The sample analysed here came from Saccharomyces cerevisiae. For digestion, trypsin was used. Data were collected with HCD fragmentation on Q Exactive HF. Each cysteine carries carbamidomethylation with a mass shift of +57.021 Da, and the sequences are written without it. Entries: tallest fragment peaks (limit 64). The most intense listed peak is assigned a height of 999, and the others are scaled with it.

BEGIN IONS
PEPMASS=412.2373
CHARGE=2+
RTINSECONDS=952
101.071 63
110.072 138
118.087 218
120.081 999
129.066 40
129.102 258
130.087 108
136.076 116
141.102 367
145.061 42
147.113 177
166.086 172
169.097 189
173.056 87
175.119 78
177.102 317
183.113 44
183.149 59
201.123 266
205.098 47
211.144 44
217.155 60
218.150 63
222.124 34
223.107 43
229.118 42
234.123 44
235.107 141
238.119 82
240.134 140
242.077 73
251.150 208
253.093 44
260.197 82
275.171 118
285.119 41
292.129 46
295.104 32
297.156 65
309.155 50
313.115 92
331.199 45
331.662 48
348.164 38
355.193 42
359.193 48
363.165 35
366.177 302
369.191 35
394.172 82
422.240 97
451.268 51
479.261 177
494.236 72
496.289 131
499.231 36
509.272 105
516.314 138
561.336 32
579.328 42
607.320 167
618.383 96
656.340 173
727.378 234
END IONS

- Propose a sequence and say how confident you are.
  LHDIQVV
Assignment confidence: good, 95%

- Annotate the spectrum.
  101.071 (imm Q), 110.072 (imm H), 118.087 (y1), 217.155 (y2), 240.134 (b4²⁺), 251.150 (b2), 348.164 (b3-H2O), 366.177 (b3), 451.268 (a4), 479.261 (b4), 579.328 (a5), 607.320 (b5)

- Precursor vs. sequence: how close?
  Expected m/z 412.2373; deviation +0.1 ppm.